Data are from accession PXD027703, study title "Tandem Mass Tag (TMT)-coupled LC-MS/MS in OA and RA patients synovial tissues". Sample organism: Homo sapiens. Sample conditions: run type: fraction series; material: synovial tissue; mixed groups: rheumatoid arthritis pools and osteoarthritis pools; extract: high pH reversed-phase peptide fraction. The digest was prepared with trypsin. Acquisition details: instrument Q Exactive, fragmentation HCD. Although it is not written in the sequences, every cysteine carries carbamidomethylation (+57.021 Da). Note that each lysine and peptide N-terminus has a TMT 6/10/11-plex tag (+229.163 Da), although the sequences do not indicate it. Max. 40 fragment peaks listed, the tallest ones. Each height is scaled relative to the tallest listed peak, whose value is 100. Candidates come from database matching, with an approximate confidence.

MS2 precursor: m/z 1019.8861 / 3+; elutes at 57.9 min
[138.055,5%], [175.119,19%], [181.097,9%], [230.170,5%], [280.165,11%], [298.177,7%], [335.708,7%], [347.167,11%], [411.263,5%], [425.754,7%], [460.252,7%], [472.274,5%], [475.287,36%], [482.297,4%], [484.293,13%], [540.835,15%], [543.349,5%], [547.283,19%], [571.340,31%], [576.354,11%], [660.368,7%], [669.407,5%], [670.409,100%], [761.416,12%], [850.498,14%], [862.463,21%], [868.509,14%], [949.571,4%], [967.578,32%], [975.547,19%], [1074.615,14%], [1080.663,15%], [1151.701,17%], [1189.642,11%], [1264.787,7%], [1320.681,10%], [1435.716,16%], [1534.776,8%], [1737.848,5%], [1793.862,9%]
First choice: QNVVPTVLALGSDVDMDVLTTLSLGDR, 0.99
Formula: C129[13C]4H226N33[15N]O45S
Monoisotopic mass: 3056.6267 Da
Precursor mass error: +3.2 ppm
Explained intensity: 80%
Backbone bonds with an ion: 21 of 26
Source protein: Collagen alpha-2(VI) chain (COL6A2, P12110)
Organism: Homo sapiens
Observed mass: 3056.636 Da
Residues the ladder does not order: Q1-N2, P5-T6, G11-D13, G25-D26
Identified fragments: b4 at 670.409, b7 at 967.578, b3 at 571.340, y8 at 862.463, y9 at 975.547, y5 at 547.283, y1 at 175.119, b9 at 1151.701, y13 at 1435.716, b8 at 1080.663, b6-H2O at 850.498, y10 at 1074.615, b6 at 868.509, y7 at 761.416, y3 at 347.167, internal-VPT-H2O at 280.165, y11 at 1189.642, y12 at 1320.681, y17 at 1793.862, y14 at 1534.776, y4 at 460.252, y6 at 660.368, b10 at 1264.787, internal-VPT at 298.177, a3 at 543.349, b2 at 472.274, internal-PTVL at 411.263, intact tag at 230.170, b7-H2O at 949.571, internal-PTVLA at 482.297